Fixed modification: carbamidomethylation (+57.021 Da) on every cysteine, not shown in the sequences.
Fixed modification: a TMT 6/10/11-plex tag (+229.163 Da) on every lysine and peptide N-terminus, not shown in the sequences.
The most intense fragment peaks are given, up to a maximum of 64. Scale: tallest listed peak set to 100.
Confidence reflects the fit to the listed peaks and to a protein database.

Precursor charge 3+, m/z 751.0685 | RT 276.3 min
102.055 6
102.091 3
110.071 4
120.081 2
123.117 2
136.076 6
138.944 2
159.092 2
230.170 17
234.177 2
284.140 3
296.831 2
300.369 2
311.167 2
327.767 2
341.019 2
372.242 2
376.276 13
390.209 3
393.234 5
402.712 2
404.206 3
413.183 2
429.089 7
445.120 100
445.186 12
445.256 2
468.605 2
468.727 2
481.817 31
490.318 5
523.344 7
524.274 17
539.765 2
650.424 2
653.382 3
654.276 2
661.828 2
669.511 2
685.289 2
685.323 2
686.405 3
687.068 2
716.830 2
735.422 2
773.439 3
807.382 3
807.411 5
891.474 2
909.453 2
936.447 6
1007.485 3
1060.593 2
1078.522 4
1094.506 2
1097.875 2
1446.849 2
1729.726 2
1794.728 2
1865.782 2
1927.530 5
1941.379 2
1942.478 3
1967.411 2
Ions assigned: 102.055 is imm E | 120.081 is imm F | 136.076 is imm Y | 159.092 is imm W | 230.170 is tag ion | 376.276 is y1 | 393.234 is b1 | 413.183 is internal PWE | 523.344 is y2 | 524.274 is b2 | 686.405 is y3 | 773.439 is y4 | 807.411 is b4 | 936.447 is b5 | 1007.485 is b6 | 1060.593 is y7 | 1078.522 is b7
Peptide call: YMPWEAALSSLSYFK
Chance of being right: 99%
Mass error: +1.6 ppm
Explained intensity: 29%
Bonds covered: 11 of 14
Protein match: Aminopeptidase N (ANPEP, P15144)
Taxon: Homo sapiens

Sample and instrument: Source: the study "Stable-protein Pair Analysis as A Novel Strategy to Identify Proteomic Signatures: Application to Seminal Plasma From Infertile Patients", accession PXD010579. Species of origin: Homo sapiens. Sample details: material: seminal plasma. Protease: trypsin. Instrument = LTQ Orbitrap Velos; fragmentation = HCD.